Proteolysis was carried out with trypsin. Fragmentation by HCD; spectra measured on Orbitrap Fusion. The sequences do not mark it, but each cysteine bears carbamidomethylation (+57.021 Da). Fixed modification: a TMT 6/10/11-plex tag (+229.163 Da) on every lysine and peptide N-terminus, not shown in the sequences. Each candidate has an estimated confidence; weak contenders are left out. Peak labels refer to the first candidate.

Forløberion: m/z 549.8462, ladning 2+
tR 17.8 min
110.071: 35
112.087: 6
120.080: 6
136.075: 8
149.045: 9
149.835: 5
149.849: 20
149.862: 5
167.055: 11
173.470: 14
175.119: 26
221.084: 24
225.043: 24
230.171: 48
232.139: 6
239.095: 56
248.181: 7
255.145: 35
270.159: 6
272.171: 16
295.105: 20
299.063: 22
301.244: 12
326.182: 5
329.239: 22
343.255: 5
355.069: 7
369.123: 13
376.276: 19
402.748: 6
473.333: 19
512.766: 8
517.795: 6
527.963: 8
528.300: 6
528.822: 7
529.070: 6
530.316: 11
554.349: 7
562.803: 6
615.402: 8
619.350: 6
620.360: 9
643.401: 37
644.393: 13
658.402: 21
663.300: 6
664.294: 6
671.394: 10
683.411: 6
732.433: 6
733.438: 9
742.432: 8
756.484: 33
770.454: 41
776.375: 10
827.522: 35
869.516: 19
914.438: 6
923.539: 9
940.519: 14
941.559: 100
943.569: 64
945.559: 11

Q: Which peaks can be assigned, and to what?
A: 175.12: y1 +R | 272.17: y2 +P | 770.45: y8 | 329.24: b1 +V | 530.32: b4 +SGG | 643.40: b5 +L | 756.48: b6 +L | 827.52: b7 +A | 255.15: y2-NH3 | 326.18: y3-NH3 | 301.24: a1 | 615.40: a5 | 112.09: R-NH3 immonium | 230.17: whole tag

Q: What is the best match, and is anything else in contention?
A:
  VSGGLLAPR (almost certain, 99%)

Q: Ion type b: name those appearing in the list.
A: b1, b4, b5, b6 and b7.